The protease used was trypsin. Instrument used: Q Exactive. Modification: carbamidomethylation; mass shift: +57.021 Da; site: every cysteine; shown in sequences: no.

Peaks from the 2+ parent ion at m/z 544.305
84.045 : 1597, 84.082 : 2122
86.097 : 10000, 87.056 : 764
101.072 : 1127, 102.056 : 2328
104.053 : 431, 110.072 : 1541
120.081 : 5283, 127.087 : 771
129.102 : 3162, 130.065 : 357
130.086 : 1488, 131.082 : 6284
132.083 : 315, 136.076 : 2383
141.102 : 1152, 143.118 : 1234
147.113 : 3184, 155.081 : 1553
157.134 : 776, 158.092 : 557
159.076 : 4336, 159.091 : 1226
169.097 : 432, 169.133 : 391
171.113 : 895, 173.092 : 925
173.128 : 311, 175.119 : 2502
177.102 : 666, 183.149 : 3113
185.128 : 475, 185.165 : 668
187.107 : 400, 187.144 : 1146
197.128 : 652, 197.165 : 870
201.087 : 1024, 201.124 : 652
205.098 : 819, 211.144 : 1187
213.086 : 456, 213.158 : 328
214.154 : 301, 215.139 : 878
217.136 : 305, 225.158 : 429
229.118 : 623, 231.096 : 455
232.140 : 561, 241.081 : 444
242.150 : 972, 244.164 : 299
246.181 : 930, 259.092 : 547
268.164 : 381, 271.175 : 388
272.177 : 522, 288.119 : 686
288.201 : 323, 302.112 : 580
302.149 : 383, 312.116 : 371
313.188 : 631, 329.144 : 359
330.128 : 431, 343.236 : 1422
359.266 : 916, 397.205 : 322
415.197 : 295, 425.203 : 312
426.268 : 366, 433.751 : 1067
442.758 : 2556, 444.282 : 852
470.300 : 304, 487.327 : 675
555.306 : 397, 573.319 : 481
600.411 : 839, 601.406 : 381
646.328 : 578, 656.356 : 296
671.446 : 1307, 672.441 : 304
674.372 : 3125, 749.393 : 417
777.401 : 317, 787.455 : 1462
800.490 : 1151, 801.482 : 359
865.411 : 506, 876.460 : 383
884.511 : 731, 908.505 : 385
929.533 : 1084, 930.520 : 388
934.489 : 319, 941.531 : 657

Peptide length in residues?
10 amino acid residues.

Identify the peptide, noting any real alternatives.
- SAEEALQLVK: 99%

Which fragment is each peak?
mz,ion
147.11,y1
246.18,y2
359.27,y3
487.33,y4
600.41,y5
671.45,y6
800.49,y7
929.53,y8
159.08,b2
288.12,b3
129.10,y1-H2O
130.09,y1-NH3
470.30,y4-NH3
131.08,a2
313.19,internal ALQ
330.13,internal AEE
84.05,E-H2O immonium
84.08,K-NH3 immonium
86.10,L/I immonium
101.07,Q immonium
102.06,E immonium
132.08,a2 isotope

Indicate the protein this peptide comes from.
Adventurous gliding motility protein (MXAN_2915, Q1D897), residues 652 to 661.

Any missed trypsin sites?
No.